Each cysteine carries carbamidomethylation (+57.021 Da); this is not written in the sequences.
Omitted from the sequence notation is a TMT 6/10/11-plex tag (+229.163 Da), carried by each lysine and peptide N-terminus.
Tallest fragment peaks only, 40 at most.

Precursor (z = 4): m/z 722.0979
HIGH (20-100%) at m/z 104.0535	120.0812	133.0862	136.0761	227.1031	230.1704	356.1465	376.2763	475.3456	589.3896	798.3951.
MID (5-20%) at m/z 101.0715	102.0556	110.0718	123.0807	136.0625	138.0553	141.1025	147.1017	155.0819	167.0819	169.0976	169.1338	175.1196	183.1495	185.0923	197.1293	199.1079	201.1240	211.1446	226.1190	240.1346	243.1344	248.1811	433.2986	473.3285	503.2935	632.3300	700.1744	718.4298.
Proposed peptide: not identified

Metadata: Organism of origin: Homo sapiens. Recorded for this sample: strain: MCF-7; material: cells; mixed conditions: estrogen; estrogen plus rapamycin. Instrument | Q Exactive.